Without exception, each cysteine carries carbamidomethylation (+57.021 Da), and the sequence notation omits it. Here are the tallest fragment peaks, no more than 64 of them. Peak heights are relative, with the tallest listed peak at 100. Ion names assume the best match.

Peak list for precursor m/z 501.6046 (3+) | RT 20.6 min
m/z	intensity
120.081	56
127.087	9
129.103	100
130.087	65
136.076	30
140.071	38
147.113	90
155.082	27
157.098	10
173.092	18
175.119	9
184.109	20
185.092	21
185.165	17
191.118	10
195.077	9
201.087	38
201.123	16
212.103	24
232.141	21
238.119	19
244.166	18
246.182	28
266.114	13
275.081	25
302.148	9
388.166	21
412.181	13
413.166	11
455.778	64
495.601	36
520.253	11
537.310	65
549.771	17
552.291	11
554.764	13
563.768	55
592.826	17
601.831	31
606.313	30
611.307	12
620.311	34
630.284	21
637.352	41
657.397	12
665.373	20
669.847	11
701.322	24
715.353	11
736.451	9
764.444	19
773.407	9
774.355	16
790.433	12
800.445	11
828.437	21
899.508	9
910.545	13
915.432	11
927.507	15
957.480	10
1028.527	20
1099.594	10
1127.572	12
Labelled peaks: y1-H2O 129.103 | y1-NH3 130.087 | immonium Y 136.076 | y1 147.113 | TA-H2O internal 155.082 | TA internal 173.092 | AE internal 201.087 | SL internal 201.123 | b2-H2O 212.103 | y2 246.182 | b4-H2O 412.181 | b4-NH3 413.166 | y8(2+) 455.778 | p-H2O(3+) 495.601 | b9-H2O(2+) 520.253 | y9(2+) 537.310 | PRPNS internal 552.291 | b10-H2O(2+) 563.768 | y10-H2O(2+) 592.826 | y10(2+) 601.831 | b11-H2O(2+) 620.311 | y11(2+) 637.352 | y6 657.397 | PRPNSL internal 665.373 | b12-H2O(2+) 669.847 | y8 910.545
Proposed sequence: QTAEYPRPNSLVK (prob. 99%)
PTMs: none; Calculated mass: 1501.7889 Da; Mass error: +2.0 ppm; Bonds covered: 7 of 12; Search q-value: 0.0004; Measured neutral mass: 1501.792 Da; Residues the ladder does not order: Q1-T2, P6-R7, P8-L11

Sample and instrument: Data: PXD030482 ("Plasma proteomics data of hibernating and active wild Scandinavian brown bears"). Biological source: Ursus arctos arctos. The sample: material: blood plasma (EDTA); extract: 50K MWCO filter permeate. Proteins were subjected to digestion with trypsin. Mass spectrometer: Q Exactive HF. Fragmentation method: HCD.